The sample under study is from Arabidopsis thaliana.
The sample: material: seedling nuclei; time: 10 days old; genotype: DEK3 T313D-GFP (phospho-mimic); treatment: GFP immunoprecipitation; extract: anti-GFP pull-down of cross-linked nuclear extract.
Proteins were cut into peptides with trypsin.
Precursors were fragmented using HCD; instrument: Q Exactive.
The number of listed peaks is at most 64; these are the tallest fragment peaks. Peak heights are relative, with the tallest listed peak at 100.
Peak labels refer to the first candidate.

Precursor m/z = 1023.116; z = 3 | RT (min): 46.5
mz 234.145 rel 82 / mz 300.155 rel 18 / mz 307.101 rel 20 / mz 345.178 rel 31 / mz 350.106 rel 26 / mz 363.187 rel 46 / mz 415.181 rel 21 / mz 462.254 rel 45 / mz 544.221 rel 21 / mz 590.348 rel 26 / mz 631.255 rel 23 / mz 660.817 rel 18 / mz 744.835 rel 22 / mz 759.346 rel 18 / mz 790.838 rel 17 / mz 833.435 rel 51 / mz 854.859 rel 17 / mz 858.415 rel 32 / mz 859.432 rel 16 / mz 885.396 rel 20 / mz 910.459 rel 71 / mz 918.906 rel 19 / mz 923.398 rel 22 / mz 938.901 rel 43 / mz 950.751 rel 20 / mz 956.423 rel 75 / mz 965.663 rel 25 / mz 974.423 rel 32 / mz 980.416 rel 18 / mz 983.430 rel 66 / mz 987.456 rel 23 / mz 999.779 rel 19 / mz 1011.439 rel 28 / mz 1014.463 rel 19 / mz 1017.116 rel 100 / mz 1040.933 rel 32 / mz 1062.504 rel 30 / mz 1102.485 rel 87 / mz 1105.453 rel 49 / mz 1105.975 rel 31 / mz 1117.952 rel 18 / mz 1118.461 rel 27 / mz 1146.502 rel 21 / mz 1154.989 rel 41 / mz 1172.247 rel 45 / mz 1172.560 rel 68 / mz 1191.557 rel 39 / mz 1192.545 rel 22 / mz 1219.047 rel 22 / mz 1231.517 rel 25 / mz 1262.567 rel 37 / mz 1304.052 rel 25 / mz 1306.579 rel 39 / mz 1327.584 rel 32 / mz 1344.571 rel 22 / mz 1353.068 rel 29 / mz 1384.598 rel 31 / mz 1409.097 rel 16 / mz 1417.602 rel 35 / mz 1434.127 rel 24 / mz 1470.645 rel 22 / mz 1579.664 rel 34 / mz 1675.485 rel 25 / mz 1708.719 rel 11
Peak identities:
mz,ion
234.145,y2
363.187,y3
462.254,y4
590.348,y5
833.435,y7
1062.504,y9
1191.557,y10
1306.579,y11
1579.664,y14
1708.719,y15
854.859,y15^2
918.906,y16^2
983.430,y17^2
1040.933,y18^2
1105.453,y19^2
1154.989,y20^2
1219.047,y21^2
1262.567,y22^2
1384.598,y24^2
923.398,y24^3
1434.127,y25^2
956.423,y25^3
300.155,b3
415.181,b4
544.221,b5
631.255,b6
759.346,b7
858.415,b8
987.456,b9
1102.485,b10
1231.517,b11
744.835,b13^2
938.901,b17^2
1117.952,b20^2
1353.068,b24^2
1417.602,b25^2
345.178,y3-H2O
974.423,y17-H2O^2
1146.502,y20-NH3^2
1470.645,b13-H2O
1344.571,b24-NH3^2
1409.097,b25-NH3^2
1017.116,parent-H2O^3
1118.461,b20^2 iso1
Assignment: AEVDESKVEDEKEGSEDENDNEKVESK (prob. 99%)
Modified residues: none
Molecular formula: C122H195N33O59
Theoretical neutral mass: 3066.3273 Da
Backbone bonds with an ion: 20 of 26
Precursor neutral mass: 3066.326 Da
Order taken from the database: A1-E2, G14-E16, N19-D20, N21-E22, S26-K27